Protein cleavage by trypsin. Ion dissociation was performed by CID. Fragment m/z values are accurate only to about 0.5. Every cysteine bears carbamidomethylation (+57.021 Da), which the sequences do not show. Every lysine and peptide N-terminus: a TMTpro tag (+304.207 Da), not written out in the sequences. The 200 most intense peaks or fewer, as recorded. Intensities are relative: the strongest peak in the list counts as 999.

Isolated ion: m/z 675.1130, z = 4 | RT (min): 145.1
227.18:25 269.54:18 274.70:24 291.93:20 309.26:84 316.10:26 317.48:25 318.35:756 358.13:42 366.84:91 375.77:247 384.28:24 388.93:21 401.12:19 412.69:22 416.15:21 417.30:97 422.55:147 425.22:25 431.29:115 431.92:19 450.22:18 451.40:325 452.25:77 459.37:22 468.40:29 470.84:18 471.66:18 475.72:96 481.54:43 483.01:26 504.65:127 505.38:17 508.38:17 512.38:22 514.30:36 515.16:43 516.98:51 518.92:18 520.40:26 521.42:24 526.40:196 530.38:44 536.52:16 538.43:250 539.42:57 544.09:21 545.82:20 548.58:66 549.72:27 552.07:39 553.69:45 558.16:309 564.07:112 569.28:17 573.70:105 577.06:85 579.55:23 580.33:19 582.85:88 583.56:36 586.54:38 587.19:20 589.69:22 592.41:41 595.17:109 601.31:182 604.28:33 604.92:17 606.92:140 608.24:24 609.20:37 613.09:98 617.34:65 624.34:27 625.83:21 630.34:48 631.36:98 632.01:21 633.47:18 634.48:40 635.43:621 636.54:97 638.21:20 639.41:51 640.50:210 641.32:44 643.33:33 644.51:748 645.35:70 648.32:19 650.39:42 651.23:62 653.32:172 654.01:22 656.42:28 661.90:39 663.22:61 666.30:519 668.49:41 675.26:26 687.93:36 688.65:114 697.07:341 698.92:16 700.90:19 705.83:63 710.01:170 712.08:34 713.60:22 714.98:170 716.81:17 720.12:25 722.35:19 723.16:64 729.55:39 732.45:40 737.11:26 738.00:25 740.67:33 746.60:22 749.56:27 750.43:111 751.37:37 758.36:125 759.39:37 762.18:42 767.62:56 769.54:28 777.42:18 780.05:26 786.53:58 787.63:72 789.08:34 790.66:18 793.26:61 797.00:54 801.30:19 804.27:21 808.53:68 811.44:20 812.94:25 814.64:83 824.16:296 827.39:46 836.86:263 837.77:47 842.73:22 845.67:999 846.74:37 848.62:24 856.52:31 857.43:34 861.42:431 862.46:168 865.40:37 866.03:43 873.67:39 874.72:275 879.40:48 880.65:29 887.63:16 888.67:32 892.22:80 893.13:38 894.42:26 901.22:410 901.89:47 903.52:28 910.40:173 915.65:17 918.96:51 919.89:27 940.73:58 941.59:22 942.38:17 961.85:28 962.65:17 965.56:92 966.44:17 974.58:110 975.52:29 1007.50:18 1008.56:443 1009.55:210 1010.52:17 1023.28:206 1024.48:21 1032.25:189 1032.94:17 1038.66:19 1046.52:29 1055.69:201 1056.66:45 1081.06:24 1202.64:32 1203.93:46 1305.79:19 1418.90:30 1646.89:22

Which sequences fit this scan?
YYTEFPTVLDITAEDPSK, probability 99%

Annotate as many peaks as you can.
318.35 = y3(2+), 366.84 = b3(2+) or y4-H2O(2+), 375.77 = y4(2+), 431.29 = b4(2+) or y5-H2O(2+), 451.40 = y1, 452.25 = y1+i, 468.40 = b1, 475.72 = y6(2+), 520.40 = y2-H2O, 526.40 = y7(2+), 538.43 = y2, 539.42 = y2+i, 582.85 = y8(2+), 631.36 = b2, 635.43 = y3, 636.54 = y3+i, 640.50 = y9(2+), 697.07 = y10(2+), 710.01 = b9(2+), 750.43 = y4, 751.37 = y4+i, 758.36 = b10-H2O(2+), 797.00 = y12(2+), 824.16 = b11(2+), 845.67 = y13(2+), 861.42 = b4, 874.72 = b12(2+), 901.22 = b13-H2O(2+), 965.56 = b14-H2O(2+), 974.58 = b14(2+) or y15-H2O(2+), 1008.56 = b5, 1009.55 = b5+i, 1023.28 = b15-H2O(2+), 1032.25 = b15(2+), 1646.89 = b11

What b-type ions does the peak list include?
b1, b2, b4, b5, b9, b11, b12 and b15.

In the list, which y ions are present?
y1, y2, y3, y4, y6, y7, y8, y9, y10, y12 and y13.

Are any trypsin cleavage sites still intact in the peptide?
No, none.